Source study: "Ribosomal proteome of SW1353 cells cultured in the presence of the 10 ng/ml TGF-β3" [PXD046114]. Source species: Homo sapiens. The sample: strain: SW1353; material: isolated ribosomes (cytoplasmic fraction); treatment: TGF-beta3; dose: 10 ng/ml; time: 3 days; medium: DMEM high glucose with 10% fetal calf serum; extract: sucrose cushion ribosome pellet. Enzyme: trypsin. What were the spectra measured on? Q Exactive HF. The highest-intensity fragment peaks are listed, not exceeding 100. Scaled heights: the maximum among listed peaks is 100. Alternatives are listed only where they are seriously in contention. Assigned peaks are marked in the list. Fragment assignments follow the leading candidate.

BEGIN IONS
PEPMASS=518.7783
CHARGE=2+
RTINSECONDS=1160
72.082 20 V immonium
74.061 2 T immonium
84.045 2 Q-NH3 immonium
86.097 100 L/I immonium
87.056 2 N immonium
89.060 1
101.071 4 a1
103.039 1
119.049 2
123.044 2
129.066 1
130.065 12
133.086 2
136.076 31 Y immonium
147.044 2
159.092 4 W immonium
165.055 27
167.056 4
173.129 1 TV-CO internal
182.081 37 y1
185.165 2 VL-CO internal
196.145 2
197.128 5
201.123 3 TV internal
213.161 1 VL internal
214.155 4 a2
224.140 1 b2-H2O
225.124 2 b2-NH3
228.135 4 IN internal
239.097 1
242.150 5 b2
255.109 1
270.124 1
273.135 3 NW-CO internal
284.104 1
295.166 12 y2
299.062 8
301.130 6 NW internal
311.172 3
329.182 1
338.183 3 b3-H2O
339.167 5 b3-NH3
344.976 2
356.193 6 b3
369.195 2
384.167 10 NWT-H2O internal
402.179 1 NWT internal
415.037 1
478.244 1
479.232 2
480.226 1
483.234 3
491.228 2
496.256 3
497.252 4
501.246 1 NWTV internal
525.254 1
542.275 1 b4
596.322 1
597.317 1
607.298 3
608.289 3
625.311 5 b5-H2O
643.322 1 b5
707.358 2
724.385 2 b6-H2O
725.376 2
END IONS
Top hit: QINWTVLY
Reliability: 99%
Next best: none
PTMs: none; Chemical formula: C50H73N11O13; Theoretical neutral mass: 1035.5389 Da; Protein: Large ribosomal subunit protein eL24 (RPL24, P83731); Protein's organism: Homo sapiens; Measured neutral mass: 1035.542 Da